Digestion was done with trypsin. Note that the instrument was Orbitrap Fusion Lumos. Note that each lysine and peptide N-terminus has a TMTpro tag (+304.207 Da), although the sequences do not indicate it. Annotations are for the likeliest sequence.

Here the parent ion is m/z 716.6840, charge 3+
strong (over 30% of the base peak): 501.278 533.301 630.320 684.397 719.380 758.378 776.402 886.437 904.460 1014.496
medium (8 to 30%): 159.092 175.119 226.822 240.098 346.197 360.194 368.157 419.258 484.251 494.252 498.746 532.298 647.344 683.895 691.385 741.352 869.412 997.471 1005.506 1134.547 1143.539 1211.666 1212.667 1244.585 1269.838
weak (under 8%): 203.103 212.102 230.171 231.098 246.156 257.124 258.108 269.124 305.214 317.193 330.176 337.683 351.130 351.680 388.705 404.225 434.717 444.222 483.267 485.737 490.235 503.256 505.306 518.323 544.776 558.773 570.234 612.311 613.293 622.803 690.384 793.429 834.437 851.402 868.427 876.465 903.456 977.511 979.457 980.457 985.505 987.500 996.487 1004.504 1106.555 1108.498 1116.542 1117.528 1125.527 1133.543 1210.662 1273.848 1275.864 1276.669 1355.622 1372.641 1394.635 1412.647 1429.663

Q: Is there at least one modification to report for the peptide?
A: None.

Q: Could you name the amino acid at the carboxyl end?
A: Arginine, symbol R.

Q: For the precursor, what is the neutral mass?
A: In daltons, 2147.030, from (m/z − 1.00728) × 3.

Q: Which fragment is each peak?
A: 159.092: immonium W; 175.119: y1; 203.103: int. TE-CO; 231.098: int. TE; 240.098: int. EQ-H2O; 246.156: y2; 257.124: int. QQ; 258.108: int. EQ; 305.214: whole tag; 317.193: y3; 404.225: y4; 419.258: b1; 434.717: y8-H2O²⁺; 483.267: y5-H2O; 484.251: y5-NH3; 498.746: y9-H2O²⁺; 501.278: y5; 505.306: a2; 533.301: b2; 612.311: y6-H2O; 613.293: y6-NH3; 622.803: y11²⁺; 630.320: y6; 691.385: a3; 719.380: b3; 741.352: y7-NH3; 758.378: y7; 776.402: b4; 868.427: y8-H2O; 869.412: y8-NH3; 876.465: a5; 886.437: y8; 904.460: b5; 977.511: a6; 987.500: b6-H2O; 996.487: y9-H2O; 997.471: y9-NH3; 1005.506: b6; 1014.496: y9; 1106.555: a7; 1116.542: b7-H2O; 1117.528: b7-NH3; 1125.527: y10-H2O; 1134.547: b7; 1143.539: y10; 1244.585: y11; 1355.622: y12-NH3; 1372.641: y12; 1412.647: y13-NH3; 1429.663: y13

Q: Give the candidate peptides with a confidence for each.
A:
1) NNWGQTEQQQEPSAAR (high, 99%)